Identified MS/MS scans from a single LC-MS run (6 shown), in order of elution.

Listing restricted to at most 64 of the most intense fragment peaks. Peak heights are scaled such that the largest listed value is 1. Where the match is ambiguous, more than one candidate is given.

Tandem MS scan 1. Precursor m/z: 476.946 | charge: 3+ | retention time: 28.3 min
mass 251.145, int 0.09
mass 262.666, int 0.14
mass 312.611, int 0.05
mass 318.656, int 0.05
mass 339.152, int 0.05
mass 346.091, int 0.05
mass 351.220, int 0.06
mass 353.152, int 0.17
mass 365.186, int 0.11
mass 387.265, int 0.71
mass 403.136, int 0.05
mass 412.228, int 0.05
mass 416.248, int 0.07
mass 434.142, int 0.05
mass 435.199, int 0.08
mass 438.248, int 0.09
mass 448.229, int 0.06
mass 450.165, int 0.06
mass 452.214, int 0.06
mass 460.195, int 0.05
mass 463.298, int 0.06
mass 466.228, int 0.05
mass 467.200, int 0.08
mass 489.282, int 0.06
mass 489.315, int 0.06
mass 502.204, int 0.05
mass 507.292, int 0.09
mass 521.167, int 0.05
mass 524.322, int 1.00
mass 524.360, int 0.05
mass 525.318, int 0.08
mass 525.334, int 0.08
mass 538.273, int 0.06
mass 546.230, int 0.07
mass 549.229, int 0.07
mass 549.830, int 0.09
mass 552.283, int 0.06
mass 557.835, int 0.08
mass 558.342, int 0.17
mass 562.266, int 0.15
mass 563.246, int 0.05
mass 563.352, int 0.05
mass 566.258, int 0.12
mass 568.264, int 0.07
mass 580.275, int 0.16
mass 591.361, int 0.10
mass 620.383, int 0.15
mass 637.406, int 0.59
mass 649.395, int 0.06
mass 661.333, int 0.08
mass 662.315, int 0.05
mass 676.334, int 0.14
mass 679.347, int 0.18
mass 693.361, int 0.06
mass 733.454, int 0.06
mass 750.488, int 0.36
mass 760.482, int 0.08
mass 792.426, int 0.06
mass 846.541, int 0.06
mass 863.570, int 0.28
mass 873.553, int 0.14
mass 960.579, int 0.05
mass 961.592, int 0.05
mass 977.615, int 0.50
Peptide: VNTHNLLIHLVR, probability 90%; VNTHNILIHLVR, probability 5%
Calculated mass: 1427.8361 Da
Backbone bonds with an ion: 7 of 11
Fragment assignments (first sequence): 387.27: y3 | 524.32: y4 | 262.67: y4++ | 637.41: y5 | 750.49: y6 | 863.57: y7 | 977.62: y8 | 489.32: y8++ | 557.84: y9++ | 452.21: b4 | 566.26: b5 | 679.35: b6 | 792.43: b7 | 507.29: y4-NH3 | 620.38: y5-NH3 | 733.45: y6-NH3 | 846.54: y7-NH3 | 960.58: y8-NH3 | 435.20: b4-NH3 | 549.23: b5-NH3 | 661.33: b6-H2O | 662.32: b6-NH3 | 251.15: internal IH | 353.15: internal NTH | 365.19: internal HNL | 463.30: internal IHLV

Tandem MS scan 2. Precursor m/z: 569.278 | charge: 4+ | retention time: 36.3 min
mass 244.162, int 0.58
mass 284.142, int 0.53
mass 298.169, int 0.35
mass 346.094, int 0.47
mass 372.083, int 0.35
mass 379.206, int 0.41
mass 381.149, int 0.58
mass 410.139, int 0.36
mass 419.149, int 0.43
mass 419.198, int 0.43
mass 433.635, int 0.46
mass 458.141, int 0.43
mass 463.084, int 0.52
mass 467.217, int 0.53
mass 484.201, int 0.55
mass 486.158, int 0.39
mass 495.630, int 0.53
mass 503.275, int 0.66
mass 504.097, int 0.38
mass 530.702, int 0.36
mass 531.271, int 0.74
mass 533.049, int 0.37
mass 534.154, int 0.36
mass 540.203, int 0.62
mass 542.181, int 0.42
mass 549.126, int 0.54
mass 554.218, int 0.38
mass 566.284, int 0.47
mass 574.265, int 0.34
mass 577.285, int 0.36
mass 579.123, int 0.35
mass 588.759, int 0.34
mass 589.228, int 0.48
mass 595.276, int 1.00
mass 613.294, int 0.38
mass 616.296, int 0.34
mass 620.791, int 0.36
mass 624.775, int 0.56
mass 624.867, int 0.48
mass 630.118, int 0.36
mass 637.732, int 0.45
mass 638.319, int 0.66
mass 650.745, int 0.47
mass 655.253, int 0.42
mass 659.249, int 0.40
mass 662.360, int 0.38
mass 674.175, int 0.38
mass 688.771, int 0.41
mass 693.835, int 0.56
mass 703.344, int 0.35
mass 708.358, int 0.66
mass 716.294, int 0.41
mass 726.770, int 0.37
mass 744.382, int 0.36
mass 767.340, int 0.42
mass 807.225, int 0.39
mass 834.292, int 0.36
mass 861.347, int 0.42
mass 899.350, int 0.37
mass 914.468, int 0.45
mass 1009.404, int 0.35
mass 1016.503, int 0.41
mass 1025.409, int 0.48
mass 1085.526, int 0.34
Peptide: SELHQLYQSQFNHLDSLSK, probability 90%
Calculated mass: 2273.1077 Da
Backbone bonds with an ion: 5 of 18
Fragment assignments: 662.36: y6 | 638.32: y11++ | 467.22: b4 | 595.28: b5 | 708.36: b6 | 531.27: y5-H2O | 693.84: y12-NH3++ | 1085.53: y18-NH3++

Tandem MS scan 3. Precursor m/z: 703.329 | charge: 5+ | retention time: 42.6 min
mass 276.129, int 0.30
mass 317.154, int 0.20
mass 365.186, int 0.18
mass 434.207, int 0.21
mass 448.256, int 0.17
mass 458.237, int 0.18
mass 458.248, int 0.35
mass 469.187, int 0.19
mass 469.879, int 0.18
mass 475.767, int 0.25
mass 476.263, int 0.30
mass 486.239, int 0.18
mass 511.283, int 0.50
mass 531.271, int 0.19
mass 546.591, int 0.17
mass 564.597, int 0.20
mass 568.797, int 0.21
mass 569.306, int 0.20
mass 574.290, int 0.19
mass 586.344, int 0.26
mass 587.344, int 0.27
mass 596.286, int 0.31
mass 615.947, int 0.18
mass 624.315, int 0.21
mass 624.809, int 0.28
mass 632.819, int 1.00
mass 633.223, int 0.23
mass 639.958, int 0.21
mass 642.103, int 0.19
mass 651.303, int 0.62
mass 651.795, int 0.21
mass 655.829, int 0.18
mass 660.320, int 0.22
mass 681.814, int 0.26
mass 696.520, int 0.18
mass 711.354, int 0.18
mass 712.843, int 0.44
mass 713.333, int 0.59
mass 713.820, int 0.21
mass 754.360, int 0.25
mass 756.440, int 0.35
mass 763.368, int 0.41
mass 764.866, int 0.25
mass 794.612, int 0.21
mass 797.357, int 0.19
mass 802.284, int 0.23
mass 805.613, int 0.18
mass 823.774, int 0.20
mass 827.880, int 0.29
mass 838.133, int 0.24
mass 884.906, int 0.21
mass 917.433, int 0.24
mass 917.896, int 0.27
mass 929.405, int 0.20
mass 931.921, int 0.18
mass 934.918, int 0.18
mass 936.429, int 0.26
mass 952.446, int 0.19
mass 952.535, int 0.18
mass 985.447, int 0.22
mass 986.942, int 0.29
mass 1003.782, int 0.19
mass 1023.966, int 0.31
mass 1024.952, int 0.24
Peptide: FQGLQHLLC[Carbamidomethyl]THMSTMTTTC[Carbamidomethyl]QDAGHAVKPWR, probability 90%
Calculated mass: 3511.6370 Da
Backbone bonds with an ion: 14 of 29
Fragment assignments: 458.25: y3 | 586.34: y4 | 756.44: y6 | 475.77: y8++ | 511.28: y9++ | 568.80: y10++ | 632.82: y11++ | 712.84: y12++ | 763.37: y13++ | 1023.97: y18++ | 276.13: b2 | 574.29: b5 | 711.35: b6 | 827.88: b14++ | 569.31: y4-NH3 | 624.32: y11-NH3++ | 754.36: y13-H2O++ | 884.91: b15-NH3++ | 934.92: b16-H2O++ | 985.45: b17-H2O++

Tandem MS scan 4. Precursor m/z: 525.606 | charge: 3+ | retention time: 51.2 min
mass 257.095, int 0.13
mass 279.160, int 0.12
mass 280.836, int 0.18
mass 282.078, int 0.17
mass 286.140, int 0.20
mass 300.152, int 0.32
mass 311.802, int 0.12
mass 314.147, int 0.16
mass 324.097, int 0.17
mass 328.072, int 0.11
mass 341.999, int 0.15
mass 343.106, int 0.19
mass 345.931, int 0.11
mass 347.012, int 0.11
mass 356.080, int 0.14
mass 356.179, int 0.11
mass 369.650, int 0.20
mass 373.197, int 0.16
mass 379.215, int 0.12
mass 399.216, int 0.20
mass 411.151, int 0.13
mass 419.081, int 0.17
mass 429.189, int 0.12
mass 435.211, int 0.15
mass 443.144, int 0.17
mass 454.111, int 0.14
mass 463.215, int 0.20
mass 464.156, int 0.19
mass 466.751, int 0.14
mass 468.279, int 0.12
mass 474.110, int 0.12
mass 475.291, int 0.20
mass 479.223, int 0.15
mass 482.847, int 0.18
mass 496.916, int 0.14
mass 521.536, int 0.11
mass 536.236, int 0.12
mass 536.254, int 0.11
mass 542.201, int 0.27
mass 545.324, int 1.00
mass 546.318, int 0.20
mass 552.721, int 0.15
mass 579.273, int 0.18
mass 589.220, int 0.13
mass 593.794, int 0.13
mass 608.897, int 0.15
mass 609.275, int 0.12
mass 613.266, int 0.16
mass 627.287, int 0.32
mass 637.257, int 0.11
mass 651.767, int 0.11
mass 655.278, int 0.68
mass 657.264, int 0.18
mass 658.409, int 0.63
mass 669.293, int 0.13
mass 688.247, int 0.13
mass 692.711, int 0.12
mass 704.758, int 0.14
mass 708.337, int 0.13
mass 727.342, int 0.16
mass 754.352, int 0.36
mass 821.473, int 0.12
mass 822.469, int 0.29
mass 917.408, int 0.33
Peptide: ITHDGMVYLADVLK, probability 90%
Calculated mass: 1573.8174 Da
Backbone bonds with an ion: 4 of 13
Fragment assignments: 545.32: y5 | 658.41: y6 | 821.47: y7 | 655.28: b6 | 754.35: b7 | 917.41: b8 | 627.29: a6 | 286.14: internal ADV | 300.15: internal LAD | 463.22: internal YLAD

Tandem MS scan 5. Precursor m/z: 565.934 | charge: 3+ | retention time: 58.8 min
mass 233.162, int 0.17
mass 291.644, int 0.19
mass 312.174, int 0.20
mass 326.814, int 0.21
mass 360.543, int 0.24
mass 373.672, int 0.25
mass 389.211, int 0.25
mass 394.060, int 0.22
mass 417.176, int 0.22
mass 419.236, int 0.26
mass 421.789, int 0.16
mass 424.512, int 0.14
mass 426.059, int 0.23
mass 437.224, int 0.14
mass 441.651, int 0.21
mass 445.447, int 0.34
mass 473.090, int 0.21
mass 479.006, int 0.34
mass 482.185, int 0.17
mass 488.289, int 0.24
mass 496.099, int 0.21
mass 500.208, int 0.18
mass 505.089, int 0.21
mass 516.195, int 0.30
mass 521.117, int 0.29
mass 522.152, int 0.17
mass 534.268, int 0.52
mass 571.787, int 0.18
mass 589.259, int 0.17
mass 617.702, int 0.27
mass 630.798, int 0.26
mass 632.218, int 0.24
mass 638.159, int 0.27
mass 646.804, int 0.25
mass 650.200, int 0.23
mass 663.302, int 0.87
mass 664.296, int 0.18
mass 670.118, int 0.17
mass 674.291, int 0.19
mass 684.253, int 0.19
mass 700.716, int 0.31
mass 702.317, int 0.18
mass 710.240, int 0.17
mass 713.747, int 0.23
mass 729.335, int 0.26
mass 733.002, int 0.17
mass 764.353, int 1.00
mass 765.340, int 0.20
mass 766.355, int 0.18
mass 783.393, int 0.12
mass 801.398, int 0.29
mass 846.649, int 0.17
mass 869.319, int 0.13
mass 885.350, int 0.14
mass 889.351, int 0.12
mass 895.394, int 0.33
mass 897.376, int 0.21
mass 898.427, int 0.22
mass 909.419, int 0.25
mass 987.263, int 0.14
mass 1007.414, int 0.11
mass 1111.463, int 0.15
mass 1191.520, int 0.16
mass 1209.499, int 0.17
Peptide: IFQVPSEMTEDIMR, probability 99%
Calculated mass: 1694.8008 Da
Backbone bonds with an ion: 8 of 13
Fragment assignments: 419.24: y3 | 534.27: y4 | 663.30: y5 | 764.35: y6 | 895.39: y7 | 1111.46: y9 | 389.21: b3 | 488.29: b4 | 801.40: b7 | 373.67: y6-H2O++ | 1007.41: y8-NH3 | 1191.52: y10-NH3 | 783.39: b7-H2O | 233.16: a2

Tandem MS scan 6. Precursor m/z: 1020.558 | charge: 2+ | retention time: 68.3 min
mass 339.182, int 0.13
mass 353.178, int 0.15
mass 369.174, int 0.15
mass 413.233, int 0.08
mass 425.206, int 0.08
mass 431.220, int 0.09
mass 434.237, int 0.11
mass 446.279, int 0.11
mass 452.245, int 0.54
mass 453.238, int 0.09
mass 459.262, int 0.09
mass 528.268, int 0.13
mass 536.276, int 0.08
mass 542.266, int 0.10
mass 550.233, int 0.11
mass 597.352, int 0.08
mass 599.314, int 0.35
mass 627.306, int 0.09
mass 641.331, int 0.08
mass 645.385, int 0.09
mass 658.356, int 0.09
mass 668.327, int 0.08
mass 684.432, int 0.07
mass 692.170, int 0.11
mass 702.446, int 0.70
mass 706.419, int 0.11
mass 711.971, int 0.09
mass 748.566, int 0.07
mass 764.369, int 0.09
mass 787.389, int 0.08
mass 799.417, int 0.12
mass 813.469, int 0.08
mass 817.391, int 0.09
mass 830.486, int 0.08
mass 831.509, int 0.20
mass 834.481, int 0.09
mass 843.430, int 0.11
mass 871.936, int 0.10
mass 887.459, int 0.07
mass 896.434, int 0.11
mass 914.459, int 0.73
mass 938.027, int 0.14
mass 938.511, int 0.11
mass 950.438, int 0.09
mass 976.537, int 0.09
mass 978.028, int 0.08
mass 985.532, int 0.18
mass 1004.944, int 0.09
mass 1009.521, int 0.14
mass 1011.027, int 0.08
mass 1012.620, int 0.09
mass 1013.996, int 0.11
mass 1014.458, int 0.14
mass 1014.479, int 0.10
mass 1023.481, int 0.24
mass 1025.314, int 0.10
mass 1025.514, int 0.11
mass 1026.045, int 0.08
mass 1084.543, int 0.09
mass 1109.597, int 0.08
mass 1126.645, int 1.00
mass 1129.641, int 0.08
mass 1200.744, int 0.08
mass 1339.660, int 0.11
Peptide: APPSVFSEVPQAQPVLVFK, probability 90%
Calculated mass: 2039.1092 Da
Backbone bonds with an ion: 5 of 18
Fragment assignments: 702.45: y6 | 1126.65: y10 | 353.18: b4 | 452.25: b5 | 599.31: b6 | 914.46: b9 | 813.47: y7-NH3 | 434.24: b5-H2O | 668.33: b7-H2O | 896.43: b9-H2O | 425.21: internal PQAQ | 431.22: internal PSVF

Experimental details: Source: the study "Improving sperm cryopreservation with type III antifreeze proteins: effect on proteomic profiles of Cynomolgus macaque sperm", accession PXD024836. The sample: organism: Macaca fascicularis; material: sperm. Proteins were digested with trypsin. Instrument for these spectra: timsTOF Pro.